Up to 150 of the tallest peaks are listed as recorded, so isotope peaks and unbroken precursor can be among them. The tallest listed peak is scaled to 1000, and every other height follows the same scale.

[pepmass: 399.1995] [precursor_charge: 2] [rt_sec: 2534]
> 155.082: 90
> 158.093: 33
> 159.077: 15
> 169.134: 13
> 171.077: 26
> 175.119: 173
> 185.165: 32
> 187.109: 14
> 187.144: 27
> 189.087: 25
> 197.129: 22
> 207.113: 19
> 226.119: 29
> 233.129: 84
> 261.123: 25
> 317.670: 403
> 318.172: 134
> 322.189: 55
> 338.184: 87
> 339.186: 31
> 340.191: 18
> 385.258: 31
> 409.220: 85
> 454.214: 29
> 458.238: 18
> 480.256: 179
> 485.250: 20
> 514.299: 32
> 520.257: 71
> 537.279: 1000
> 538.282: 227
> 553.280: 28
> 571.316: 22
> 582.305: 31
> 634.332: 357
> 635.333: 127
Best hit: YPGASFR
Match probability: 99%
Other candidates: none
Modified residues: none; Formula: C37H52N10O10; Theoretical neutral mass: 796.3868 Da; Error: -2.9 ppm; Bond coverage: 6 of 6; Source protein: phosphopyruvate hydratase (ENO1, B8BZT5); Position in protein: 428-434; Neutral mass: 796.384 Da
Fragment assignments:
ion	m/z
internal-PG	155.082
y1-NH3	158.093
internal-AS	159.077
y1	175.119
internal-PGA	226.119
a2	233.129
b2	261.123
y6(2+)	317.670
y6(2+) 13C	318.172
y2	322.189
y3	409.220
y4	480.256
y5-NH3	520.257
y5	537.279
y5 13C	538.282
y6	634.332
y6 13C	635.333

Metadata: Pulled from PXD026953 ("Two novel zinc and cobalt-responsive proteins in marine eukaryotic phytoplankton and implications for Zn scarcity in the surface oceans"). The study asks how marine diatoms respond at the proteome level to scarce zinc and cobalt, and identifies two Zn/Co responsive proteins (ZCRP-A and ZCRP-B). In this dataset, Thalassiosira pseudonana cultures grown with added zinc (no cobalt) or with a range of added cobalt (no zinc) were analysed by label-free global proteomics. The sample: organism: Thalassiosira pseudonana; strain: CCMP1335; material: whole cells; treatment: cobalt added (no zinc); time: log phase; medium: EDTA-buffered trace metal seawater medium. Protease for the digest: trypsin. Measured on Q Exactive.